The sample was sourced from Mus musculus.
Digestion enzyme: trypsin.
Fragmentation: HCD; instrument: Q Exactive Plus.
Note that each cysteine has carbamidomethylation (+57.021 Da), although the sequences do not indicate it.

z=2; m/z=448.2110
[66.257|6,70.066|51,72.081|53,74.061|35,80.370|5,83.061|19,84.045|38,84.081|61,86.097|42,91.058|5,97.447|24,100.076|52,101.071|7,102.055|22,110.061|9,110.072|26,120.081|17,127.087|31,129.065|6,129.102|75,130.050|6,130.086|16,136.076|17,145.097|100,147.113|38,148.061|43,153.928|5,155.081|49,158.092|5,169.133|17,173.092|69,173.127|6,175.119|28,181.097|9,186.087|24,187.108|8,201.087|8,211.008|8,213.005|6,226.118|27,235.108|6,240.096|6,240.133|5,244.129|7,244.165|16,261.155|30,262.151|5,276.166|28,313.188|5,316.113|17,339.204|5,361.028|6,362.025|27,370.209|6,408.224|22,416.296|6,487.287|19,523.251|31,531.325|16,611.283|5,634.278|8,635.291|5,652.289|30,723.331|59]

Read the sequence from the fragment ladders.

Precursor record: m/z 448.2110 | charge 2+ | neutral mass 894.407 Da.

y series | from C-terminus | start H2O + H+ (19.018):
y1 147.113: +128.095 = K
y2 261.155: +114.042 = N
y3 408.224: +147.069 = F
y4 523.251: +115.027 = D
y5 652.289: +129.038 = E
y6 723.331: +71.042 = A
Difference between MH+ and the last y ion: 172.08 = a gap that could be A + T

Starting from a proton (1.007), the b series reads from the N-terminus:
b2 173.092: +172.085 = a gap that could be A + T
b3 244.129: +71.037 = A

Result: <172.085>AEDFNK, incomplete where a mass is shown.

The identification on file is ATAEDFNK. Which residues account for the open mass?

172.085 = AT (calculated 172.085)
Whole peptide: calculated 894.408 Da, measured 894.407.

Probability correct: 0.99
Fragment assignments: y1 = 147.113 | y2 = 261.155 | y3 = 408.224 | y4 = 523.251 | y5 = 652.289 | y6 = 723.331 | b2 = 173.092 | b3 = 244.129 | y1-H2O = 129.102 | y1-NH3 = 130.086 | y5-H2O = 634.278 | b2-H2O = 155.081 | b3-H2O = 226.118 | a2 = 145.097 | int. AED = 316.113 | immonium T = 74.061 | immonium E-H2O = 84.045 | immonium K-NH3 = 84.081 | immonium E = 102.055 | immonium F = 120.081